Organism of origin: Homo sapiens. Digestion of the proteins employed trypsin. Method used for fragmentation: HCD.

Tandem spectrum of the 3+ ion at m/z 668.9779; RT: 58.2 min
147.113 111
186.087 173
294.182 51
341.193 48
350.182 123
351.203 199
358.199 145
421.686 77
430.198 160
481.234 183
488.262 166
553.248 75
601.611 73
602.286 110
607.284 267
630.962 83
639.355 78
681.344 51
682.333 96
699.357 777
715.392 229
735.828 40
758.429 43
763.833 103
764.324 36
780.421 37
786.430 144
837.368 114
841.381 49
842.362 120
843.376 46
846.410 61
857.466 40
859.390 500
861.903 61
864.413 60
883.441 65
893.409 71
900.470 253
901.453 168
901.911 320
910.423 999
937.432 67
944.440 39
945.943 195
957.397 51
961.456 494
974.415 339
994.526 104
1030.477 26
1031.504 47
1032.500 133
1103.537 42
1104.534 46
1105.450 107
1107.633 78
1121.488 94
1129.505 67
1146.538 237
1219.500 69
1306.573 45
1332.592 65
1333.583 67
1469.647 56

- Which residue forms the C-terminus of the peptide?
  K, lysine.

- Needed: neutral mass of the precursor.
  Subtract 1.00728 from the m/z and multiply the result by 3: 2003.912 Da.

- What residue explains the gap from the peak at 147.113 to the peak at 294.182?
  Difference 147.069, in line with phenylalanine (F) (residue mass 147.068).

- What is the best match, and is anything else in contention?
  (+43.01)-AAPSRLFNMDC(+57.02)PNHGFK (99%)

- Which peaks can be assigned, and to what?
  y_1: 147.113
y_2: 294.182
y_3: 351.203
y_4: 488.262
y_6: 699.357
y_6++: 350.182
y_7: 859.390
y_7++: 430.198
y_8: 974.415
y_9: 1105.450
y_10: 1219.500
y_14++: 861.903
y_15++: 910.423
y_15+++: 607.284
y_16++: 945.943
y_16+++: 630.962
b_2: 186.087
b_6: 639.355
b_7: 786.430
b_8: 900.470
b_9: 1031.504
b_10: 1146.538
b_11: 1306.573
y_6-NH3: 682.333
y_7-NH3: 842.362
y_7-NH3++: 421.686
y_8-NH3: 957.397
y_15-NH3++: 901.911
y_16-NH3++: 937.432
b_8-NH3: 883.441
b_10-NH3: 1129.505
a_7: 758.429
internal PSR: 341.193
internal PSRLFN: 715.392